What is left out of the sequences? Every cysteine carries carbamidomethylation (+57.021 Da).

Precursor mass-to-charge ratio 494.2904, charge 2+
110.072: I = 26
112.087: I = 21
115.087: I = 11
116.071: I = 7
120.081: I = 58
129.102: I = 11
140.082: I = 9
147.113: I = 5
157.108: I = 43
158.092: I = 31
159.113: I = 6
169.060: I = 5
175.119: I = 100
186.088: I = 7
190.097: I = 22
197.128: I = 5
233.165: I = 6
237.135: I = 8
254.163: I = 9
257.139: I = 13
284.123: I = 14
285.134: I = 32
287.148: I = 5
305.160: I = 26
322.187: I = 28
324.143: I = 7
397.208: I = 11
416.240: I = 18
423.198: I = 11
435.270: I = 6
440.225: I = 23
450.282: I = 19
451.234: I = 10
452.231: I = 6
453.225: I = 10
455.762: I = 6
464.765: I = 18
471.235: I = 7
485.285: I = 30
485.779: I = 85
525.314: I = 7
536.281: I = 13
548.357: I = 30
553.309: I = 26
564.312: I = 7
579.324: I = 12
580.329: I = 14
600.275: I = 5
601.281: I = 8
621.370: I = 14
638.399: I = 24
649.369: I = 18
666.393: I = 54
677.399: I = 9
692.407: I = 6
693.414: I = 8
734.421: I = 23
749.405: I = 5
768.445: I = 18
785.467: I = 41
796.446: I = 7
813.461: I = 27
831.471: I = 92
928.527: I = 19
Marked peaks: y1 at 175.12, y7 at 831.47, precursor-17(2+) at 485.78, immonium F at 120.08, b6 at 666.39, y1-18 at 157.11, a7 at 785.47, y1-17 at 158.09, y4 at 548.36, precursor-18(2+) at 485.29, y2 at 322.19, b7 at 813.46, b5 at 553.31, y2-17 at 305.16, a6 at 638.40, y6 at 734.42, b4 at 440.23, immonium R-17 at 112.09, y7(2+) at 416.24, b6-17 at 649.37, internal-PGE at 284.12, b5-17 at 536.28, b4-17 at 423.20, internal-PGEL at 397.21, b2 at 254.16, y5 at 677.40, b2-17 at 237.14, a5 at 525.31, y3 at 435.27
Interpretation: RPGELLFR [confident, 99%]
Mods: none; Chemical formula: C45H74N14O11; Monoisotopic mass: 986.5661 Da; Mass error: +0.1 ppm; Explained intensity: 70%; Cleavages seen: 7 of 7; Protein match: Histone-lysine N-methyltransferase SMYD3 (SMYD3, Q9H7B4); Protein positions: 25-32; Organism: Homo sapiens; Stretches of unproven order: none

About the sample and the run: Organism(s): Homo sapiens. Fragmentation by HCD.